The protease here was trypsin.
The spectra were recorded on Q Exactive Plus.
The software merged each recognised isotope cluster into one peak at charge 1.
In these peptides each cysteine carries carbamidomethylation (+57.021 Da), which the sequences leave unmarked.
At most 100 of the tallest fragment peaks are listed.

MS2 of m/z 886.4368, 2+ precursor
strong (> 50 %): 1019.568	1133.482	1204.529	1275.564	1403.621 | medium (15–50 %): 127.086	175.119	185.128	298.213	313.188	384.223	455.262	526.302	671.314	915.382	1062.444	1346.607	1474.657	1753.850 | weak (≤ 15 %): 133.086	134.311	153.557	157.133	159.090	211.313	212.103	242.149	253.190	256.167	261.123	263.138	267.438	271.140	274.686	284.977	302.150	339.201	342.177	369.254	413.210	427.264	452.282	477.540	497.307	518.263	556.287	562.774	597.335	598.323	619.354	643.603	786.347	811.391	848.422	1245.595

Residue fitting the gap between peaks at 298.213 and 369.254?
Observed difference: 71.041. Matching residue: alanine (A). Residue mass: 71.037.

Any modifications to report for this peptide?
Nope.

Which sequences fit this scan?
LAIAGAAAAFEDDAYFR
Confidence: secure

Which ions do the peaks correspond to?
ion	m/z
a_2+	157.133
y_1+	175.119
b_2+	185.128
IAG internal	242.149
AIA internal	256.167
AGAA internal	271.140
b_3+	298.213
AIAG internal	313.188
b_4+	369.254
b_6+	497.307
y_4+	556.287
y_5+	671.314
y_6+	786.347
y_7+	915.382
y_8+	1062.444
y_9+	1133.482
y_10+	1204.529
y_11+	1275.564
y_12+	1346.607
y_13+	1403.621
y_14+	1474.657

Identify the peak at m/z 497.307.
The ion b_6+ accounts for m/z 497.307: the first 6 residues (LAIAGA), charge 1+.

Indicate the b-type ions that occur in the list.
b2, b3, b4 and b6.

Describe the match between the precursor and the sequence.
Theory gives m/z 886.4361; the error is then +0.8 ppm.